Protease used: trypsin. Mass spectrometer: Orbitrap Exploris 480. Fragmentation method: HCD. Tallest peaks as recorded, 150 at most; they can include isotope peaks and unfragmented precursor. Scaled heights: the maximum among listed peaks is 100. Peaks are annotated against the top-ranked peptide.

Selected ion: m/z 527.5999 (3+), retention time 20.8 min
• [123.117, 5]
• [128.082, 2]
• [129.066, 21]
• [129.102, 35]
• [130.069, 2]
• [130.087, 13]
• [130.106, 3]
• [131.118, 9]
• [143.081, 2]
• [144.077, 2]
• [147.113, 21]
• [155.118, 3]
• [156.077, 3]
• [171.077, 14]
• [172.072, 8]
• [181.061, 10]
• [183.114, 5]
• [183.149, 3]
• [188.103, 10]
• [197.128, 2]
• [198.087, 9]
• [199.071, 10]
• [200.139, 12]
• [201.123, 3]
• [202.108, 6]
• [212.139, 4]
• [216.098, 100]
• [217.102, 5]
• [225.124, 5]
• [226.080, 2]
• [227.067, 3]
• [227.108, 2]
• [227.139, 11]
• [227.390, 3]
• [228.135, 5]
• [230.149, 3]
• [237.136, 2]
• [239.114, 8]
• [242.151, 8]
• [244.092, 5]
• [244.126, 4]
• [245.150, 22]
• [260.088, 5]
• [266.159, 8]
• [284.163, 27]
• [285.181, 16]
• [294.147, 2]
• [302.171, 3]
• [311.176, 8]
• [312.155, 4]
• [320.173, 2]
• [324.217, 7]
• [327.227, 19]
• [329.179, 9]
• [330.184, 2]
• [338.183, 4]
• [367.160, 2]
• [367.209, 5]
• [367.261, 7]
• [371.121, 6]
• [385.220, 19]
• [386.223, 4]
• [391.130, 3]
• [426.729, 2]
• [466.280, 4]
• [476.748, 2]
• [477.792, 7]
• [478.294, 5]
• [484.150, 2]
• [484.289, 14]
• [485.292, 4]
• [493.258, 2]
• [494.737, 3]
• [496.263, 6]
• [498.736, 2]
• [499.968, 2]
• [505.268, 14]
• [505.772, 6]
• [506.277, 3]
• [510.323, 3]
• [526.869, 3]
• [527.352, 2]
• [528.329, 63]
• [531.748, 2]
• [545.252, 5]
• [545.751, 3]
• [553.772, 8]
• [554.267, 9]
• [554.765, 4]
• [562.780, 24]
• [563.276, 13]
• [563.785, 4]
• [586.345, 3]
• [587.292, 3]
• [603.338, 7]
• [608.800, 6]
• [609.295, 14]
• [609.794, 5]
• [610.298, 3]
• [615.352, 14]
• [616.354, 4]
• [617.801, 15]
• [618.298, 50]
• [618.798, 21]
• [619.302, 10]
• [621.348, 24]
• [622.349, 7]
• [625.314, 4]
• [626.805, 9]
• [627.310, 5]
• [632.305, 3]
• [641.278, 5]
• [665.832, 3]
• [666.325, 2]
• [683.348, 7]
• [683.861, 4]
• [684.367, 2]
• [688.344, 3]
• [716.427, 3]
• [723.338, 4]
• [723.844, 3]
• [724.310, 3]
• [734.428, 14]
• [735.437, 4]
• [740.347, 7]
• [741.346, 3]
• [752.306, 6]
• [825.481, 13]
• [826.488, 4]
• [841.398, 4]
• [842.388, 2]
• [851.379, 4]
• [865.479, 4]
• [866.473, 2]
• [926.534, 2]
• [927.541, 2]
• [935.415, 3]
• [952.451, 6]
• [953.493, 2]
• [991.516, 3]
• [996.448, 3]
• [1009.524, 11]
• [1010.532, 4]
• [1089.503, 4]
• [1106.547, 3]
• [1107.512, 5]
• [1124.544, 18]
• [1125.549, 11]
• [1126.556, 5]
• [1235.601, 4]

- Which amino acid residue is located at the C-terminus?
  K = lysine.

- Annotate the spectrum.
  y1-H2O (129.102), y1-NH3 (130.087), y1-H2O iso1 (130.106), y1 (147.113), int. VT-H2O (183.114), a2 (188.103), b2-H2O (198.087), b2-NH3 (199.071), int. NI-CO (200.139), int. VT (201.123), b2 (216.098), b2 iso1 (217.102), int. NI (228.135), int. HV (237.136), int. TH (239.114), int. IQ (242.151), int. QD (244.092), int. DGS (260.088), y2-H2O (266.159), y5-H2O²⁺ (302.171), y5²⁺ (311.176), b3-NH3 (312.155), int. HVT-H2O (320.173), b3 (329.179), b3 iso1 (330.184), int. HVT (338.183), y3-H2O (367.209), y3 (385.220), y3 iso1 (386.223), int. DGSM (391.130), y4-H2O (466.280), y8²⁺ (476.748), y4 (484.289), y4 iso1 (485.292), y9-H2O²⁺ (496.263), y9²⁺ (505.268), y9²⁺ iso1 (505.772), y9²⁺ iso2 (506.277), y10-H2O²⁺ (553.772), b5-H2O (554.267), y10²⁺ (562.780), y10²⁺ iso1 (563.276), y5-H2O (603.338), y11-H2O²⁺ (617.801), y11-NH3²⁺ (618.298), y11-NH3²⁺ iso1 (618.798), y11-NH3²⁺ iso2 (619.302), y5 (621.348), y5 iso1 (622.349), y11²⁺ (626.805), y11²⁺ iso1 (627.310), y12²⁺ (683.348), y6-H2O (716.427), y6 (734.428), y6 iso1 (735.437), y7 (865.479), y9-H2O (991.516), y9 (1009.524), y9 iso1 (1010.532), y10-H2O (1106.547), y10-NH3 (1107.512), y10 (1124.544), y10 iso1 (1125.549), y10 iso2 (1126.556), y11-NH3 (1235.601)

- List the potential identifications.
  TNIQDGSMLHVTHK
Confidence in the match: 99%
Also possible: none

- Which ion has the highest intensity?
  m/z 216.098 corresponds to b2, i.e. the first 2 residues (TN), charge 1+.